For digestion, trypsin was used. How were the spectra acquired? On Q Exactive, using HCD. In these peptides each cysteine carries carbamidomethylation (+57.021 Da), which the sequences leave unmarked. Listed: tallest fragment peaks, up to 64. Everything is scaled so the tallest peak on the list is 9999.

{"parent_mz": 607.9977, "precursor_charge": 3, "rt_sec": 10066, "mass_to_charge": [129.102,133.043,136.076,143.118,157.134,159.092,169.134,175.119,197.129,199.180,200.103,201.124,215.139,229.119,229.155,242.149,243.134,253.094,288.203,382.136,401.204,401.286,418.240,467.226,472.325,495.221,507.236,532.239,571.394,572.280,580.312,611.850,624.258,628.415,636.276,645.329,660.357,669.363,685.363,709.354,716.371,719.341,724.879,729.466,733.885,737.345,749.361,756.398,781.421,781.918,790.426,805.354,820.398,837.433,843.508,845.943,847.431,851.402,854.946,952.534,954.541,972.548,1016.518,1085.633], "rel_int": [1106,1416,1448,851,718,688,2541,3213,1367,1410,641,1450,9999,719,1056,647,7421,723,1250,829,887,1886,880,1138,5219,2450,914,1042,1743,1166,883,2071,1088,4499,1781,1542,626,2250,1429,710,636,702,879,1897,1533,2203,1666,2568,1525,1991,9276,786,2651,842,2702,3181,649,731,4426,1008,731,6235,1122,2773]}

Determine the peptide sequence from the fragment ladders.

Neutral precursor mass: 1820.971 Da, from m/z 607.9977 at charge 3+.

y series, read from the C-terminus, starting from water plus a proton (19.018):
y1 175.119: +156.101 = R
y2 288.203: +113.084 = L/I
y3 401.286: +113.083 = L/I
y4 472.325: +71.039 = A
y5 571.394: +99.069 = V
y6 628.415: +57.021 = G
y7 729.466: +101.051 = T
y8 843.508: +114.042 = N
y9 972.548: +129.040 = E
y10 1085.633: +113.085 = L/I
Delta (MH+ - last y): 736.35 = residues not identified by this step

Reading the b ions from the N-terminus, with a proton (1.007) as the start:
b2 243.134: +242.127 = a mass that would fit E + L/I, or K + N
b? 737.345: +494.211 = residues not identified by this step

Partial sequence: <242.127><494.211>LENTGVALLR. Any L could be I.

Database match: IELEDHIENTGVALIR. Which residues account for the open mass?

IE weighs 242.127, for the gap of 242.127.
LEDH weighs 494.213, for the gap of 494.211.
Calculated mass 1820.963 Da; observed 1820.971 Da.

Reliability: confident, 99%
Ions assigned: 175.12 (y1), 288.20 (y2), 401.29 (y3), 472.33 (y4), 571.39 (y5), 628.42 (y6), 729.47 (y7), 843.51 (y8), 972.55 (y9), 1085.63 (y10), 611.85 (y11++), 669.36 (y12++), 733.89 (y13++), 790.43 (y14++), 854.95 (y15++), 243.13 (b2), 737.35 (b6), 954.54 (y9-H2O), 660.36 (y12-H2O++), 724.88 (y13-H2O++), 781.42 (y14-H2O++), 781.92 (y14-NH3++), 845.94 (y15-H2O++), 719.34 (b6-H2O), 215.14 (a2), 709.35 (a6), 253.09 (int DH), 382.14 (int EDH), 495.22 (int LEDH)